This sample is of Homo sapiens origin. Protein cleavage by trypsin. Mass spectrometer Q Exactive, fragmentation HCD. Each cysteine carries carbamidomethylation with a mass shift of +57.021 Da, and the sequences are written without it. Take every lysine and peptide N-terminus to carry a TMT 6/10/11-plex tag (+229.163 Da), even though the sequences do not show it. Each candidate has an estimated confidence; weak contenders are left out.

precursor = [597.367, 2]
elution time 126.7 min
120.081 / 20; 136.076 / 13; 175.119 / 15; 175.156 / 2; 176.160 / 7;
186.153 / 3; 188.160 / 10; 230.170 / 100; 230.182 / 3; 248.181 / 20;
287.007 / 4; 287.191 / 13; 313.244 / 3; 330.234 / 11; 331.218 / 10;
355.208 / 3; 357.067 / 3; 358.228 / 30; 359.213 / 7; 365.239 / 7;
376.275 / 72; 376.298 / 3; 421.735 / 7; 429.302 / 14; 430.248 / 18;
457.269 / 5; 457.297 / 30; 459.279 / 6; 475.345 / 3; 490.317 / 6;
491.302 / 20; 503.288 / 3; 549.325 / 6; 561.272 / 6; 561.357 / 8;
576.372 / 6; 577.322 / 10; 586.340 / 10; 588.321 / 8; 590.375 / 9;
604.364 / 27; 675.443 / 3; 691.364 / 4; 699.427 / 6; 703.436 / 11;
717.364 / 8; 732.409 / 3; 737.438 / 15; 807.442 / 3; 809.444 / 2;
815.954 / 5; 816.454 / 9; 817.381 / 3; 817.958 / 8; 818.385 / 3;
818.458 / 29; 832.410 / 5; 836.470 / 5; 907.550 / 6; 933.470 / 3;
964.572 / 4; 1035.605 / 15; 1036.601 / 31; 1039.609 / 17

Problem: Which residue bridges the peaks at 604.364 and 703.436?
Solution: Subtraction gives 99.072, which matches the residue mass of valine (V) (99.068).

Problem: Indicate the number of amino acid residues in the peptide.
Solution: 7 residues in total.

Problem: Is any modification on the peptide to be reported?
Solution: No reportable modification.

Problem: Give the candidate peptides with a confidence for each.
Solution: GAVFVDK
P(correct): 0.99

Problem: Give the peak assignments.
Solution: immonium F 120.08; intact tag 230.17; b1 287.19; a2 330.23; b2 358.23; y1 376.28; a3 429.30; b3 457.30; y2 491.30; a4 576.37; y3 590.38; b4 604.36; a5 675.44; b5 703.44; y4 737.44; b6 818.46; y6 907.55

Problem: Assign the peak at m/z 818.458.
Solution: That's b6 at m/z 818.458, in other words the first 6 residues (GAVFVD), charge 1+.

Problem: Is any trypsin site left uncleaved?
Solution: No.

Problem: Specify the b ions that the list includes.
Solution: b1, b2, b3, b4, b5 and b6.